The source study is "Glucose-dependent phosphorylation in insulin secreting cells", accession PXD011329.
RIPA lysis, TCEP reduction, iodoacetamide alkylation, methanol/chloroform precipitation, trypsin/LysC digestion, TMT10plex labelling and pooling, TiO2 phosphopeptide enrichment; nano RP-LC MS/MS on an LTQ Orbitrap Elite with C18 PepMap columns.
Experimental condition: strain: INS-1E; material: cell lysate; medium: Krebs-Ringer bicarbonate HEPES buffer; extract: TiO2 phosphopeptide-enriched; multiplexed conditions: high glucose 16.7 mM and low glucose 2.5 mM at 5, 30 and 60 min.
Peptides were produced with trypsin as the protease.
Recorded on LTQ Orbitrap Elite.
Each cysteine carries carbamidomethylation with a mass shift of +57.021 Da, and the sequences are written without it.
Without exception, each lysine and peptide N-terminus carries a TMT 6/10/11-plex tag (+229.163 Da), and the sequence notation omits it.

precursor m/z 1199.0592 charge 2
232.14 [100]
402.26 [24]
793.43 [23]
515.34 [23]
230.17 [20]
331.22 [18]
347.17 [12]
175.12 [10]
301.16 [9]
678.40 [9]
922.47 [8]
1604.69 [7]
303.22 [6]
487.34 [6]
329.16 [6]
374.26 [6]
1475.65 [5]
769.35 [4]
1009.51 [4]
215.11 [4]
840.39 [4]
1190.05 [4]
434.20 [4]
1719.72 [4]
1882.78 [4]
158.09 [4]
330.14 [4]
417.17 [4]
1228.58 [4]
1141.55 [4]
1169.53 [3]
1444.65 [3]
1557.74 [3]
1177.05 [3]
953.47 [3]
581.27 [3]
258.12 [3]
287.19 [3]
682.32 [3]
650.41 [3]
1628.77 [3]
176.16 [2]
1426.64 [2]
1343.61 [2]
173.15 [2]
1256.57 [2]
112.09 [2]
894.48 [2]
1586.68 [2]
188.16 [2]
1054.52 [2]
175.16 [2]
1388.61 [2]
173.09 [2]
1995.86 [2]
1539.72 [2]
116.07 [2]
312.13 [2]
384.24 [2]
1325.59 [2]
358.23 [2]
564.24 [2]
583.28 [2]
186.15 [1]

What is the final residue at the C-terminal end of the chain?
It is arginine (R).

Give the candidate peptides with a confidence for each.
TALYDESCSSTLASTFSN[Deamidated]GR
Certainty: 99%

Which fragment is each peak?
imm. R-NH3 112.09 | y_1-NH3 158.09 | y_1 175.12 | y_2-NH3 215.11 | whole tag 230.17 | y_2 232.14 | a_1 303.22 | y_3-H2O 329.16 | y_3-NH3 330.14 | b_1 331.22 | y_3 347.17 | a_2 374.26 | b_2-H2O 384.24 | b_2 402.26 | y_4-NH3 417.17 | y_4 434.20 | a_3 487.34 | b_3 515.34 | y_5-NH3 564.24 | y_5 581.27 | a_4 650.41 | b_4 678.40 | y_6 682.32 | y_7 769.35 | b_5 793.43 | y_8 840.39 | a_6 894.48 | b_6 922.47 | y_9 953.47 | b_7 1009.51 | y_10 1054.52 | y_11 1141.55 | b_8 1169.53 | p-H2O++ 1190.05 | y_12 1228.58 | b_9 1256.57 | b_10-H2O 1325.59 | b_10 1343.61 | y_13 1388.61 | b_11-H2O 1426.64 | b_11 1444.65 | y_14 1475.65 | b_12-H2O 1539.72 | b_12 1557.74 | y_15-H2O 1586.68 | y_15 1604.69 | b_13 1628.77 | y_16 1719.72 | y_17 1882.78 | y_18 1995.86

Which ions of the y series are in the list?
y1, y2, y3, y4, y5, y6, y7, y8, y9, y10, y11, y12, y13, y14, y15, y16, y17 and y18.

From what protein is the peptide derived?
Neuroendocrine convertase 2 (Pcsk2, P28841), residues 339 to 358.

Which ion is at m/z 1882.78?
The peak at m/z 1882.78 comes from y_17, that is, the last 17 residues (YDESCSSTLASTFSNGR), charge 1+.

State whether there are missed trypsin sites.
It has none.